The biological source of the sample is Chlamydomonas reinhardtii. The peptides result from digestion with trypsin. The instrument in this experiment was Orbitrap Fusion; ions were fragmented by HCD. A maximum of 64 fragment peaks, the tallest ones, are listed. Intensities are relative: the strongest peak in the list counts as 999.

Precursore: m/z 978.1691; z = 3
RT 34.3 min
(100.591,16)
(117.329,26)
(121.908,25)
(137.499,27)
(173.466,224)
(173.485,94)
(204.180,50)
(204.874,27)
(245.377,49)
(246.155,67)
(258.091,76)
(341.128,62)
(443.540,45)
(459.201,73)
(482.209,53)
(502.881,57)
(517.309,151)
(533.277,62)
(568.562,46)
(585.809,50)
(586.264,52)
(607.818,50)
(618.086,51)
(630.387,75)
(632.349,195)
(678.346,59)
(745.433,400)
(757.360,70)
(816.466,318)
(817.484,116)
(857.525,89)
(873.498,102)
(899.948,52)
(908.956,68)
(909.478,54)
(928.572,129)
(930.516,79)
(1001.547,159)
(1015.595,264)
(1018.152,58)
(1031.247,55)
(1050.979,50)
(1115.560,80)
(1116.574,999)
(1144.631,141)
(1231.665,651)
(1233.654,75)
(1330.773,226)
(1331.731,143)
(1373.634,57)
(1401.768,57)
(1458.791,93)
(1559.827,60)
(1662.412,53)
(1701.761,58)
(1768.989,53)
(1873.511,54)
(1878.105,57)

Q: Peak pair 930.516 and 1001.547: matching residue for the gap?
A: The interval measures 71.031 and matches alanine (A), residue mass 71.037.

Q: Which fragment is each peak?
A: y2 +AR 246.155 | y5 +SAL 517.309 | y6 +L 630.387 | y8 +NL 857.525 | y9 +A 928.572 | y10 +S 1015.595 | y11 +E 1144.631 | y12 +S 1231.665 | y14 +AV 1401.768 | y15 +G 1458.791 | y16 +T 1559.827 | y18^2+ +PC(cam) 908.956 | b3 +(tmt)-SES 533.277 | b4 +V 632.349 | b5 +I 745.433 | b6 +A 816.466 | b7 +G 873.498 | b8 +G 930.516 | b9 +A 1001.547 | b10 +D 1116.574 | b12 +PC(cam) 1373.634 | y12-17^2+ 607.818 | y18-18^2+ 899.948 | internal PC(cam) 258.091 | internal PC(cam)TGAV 586.264

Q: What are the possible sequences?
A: (tmt)-SESVIAGGADPC(cam)TGAVSESANLLSALAR
Certainty: secure